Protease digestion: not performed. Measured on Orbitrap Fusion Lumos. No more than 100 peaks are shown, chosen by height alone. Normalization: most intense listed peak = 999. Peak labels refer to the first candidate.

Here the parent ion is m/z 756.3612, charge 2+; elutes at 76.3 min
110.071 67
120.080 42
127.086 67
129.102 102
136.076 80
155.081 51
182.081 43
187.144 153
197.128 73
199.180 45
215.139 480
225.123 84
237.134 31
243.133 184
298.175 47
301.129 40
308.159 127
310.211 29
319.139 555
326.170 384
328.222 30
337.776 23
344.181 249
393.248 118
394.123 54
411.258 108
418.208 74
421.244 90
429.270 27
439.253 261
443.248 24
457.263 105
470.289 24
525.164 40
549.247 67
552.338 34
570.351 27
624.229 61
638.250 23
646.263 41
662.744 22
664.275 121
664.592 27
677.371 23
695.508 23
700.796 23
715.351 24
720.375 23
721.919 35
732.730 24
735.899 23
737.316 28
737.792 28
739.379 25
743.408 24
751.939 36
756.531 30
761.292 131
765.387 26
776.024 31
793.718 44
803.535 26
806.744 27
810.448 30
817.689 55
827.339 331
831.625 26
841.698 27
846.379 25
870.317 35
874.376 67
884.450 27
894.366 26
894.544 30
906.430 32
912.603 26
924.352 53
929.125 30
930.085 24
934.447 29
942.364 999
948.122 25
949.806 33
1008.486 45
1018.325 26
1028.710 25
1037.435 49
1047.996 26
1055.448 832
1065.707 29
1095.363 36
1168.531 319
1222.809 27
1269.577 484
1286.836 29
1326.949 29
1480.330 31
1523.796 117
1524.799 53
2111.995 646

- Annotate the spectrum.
  182.081 y1 +Y; 319.139 y2 +H; 418.208 y3 +V; 549.247 y4 +M; 664.275 y5 +D; 827.339 y6 +Y; 942.364 y7 +D; 1055.448 y8 +I; 1168.531 y9 +L; 1269.577 y10 +T; 243.133 b2 +EL; 344.181 b3 +T; 457.263 b4 +L; 570.351 b5 +I; 301.129 y2-18; 646.263 y5-18; 924.352 y7-18; 1037.435 y8-18; 225.123 b2-18; 326.170 b3-18; 439.253 b4-18; 552.338 b5-18; 215.139 a2; 429.270 a4; 237.134 int(VH); 310.211 int(LTL-18); 328.222 int(LTL); 394.123 int(DYD); 443.248 int(TLID); 525.164 int(DYDM); 110.071 imm H; 136.076 imm Y

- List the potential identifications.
  ELTLIDYDMVHY, probability 0.99

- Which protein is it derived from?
  G2/mitotic-specific cyclin-B2 (CCNB2, O95067), residues 292 to 303.